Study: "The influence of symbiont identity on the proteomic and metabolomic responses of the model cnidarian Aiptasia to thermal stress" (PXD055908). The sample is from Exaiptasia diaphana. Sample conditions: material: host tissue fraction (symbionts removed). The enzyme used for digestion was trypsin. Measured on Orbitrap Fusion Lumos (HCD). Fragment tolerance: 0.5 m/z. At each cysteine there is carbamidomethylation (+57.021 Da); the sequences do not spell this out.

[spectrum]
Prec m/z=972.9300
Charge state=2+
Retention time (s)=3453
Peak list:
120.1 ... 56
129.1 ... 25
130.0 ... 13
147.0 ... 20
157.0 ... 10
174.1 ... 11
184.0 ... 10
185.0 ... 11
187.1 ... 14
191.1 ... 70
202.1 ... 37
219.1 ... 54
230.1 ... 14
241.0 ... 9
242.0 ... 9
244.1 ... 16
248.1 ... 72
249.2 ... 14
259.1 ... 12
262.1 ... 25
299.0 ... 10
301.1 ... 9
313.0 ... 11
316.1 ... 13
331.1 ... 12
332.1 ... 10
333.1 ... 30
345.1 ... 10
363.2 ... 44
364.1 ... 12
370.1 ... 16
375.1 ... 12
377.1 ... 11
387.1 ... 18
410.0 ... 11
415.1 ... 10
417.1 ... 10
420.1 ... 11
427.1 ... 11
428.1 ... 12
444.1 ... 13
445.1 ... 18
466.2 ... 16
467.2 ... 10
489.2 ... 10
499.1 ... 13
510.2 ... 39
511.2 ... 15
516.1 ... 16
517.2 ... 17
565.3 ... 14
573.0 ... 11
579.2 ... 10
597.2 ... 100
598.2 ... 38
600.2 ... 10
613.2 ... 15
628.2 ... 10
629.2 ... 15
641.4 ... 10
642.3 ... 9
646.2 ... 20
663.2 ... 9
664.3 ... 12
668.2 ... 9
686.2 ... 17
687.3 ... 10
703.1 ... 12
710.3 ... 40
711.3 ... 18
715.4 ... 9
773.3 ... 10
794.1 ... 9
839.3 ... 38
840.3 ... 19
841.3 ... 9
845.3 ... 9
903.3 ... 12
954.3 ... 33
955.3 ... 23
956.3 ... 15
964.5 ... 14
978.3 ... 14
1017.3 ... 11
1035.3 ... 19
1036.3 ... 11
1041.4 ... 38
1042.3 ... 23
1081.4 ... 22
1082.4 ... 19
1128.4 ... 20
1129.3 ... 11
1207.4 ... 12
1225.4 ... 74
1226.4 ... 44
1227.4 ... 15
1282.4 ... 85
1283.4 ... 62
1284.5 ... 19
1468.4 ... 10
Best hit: AFNSGGEGPSSDELSFDTK, probability 99%
Precursor error: +3.6 ppm | Backbone bonds with an ion: 16 of 18 | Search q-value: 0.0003 | Source protein: Neuroglian-like (A0A913YNL4) | Position in protein: 924-942 | Stretches of unproven order: A1-F2, G6-E7
Identified fragments: 120.1 is Imm-F, 129.1 is y1-H2O+, 147.0 is y1+, 191.1 is a2+, 219.1 is b2+, 230.1 is y2-H2O+, 248.1 is y2+, 316.1 is b3-NH3+, 333.1 is b3+, 345.1 is y3-H2O+, 363.2 is y3+, 364.1 is y3+ M+1, 420.1 is b4+, 510.2 is y4+, 511.2 is y4+ M+1, 516.1 is b6-H2O+, 517.2 is b6-NH3+, 579.2 is y5-H2O+, 597.2 is y5+, 598.2 is y5+ M+1, 613.2 is y11++, 646.2 is b7-NH3+, 663.2 is b7+, 703.1 is b8-NH3+, 710.3 is y6+, 711.3 is y6+ M+1, 839.3 is y7+, 840.3 is y7+ M+1, 954.3 is y8+, 955.3 is y8+ M+1, 1041.4 is y9+, 1042.3 is y9+ M+1, 1128.4 is y10+, 1129.3 is y10+ M+1, 1207.4 is a13+ or y11-H2O+, 1225.4 is y11+, 1226.4 is y11+ M+1, 1282.4 is y12+, 1283.4 is y12+ M+1, 1468.4 is y14+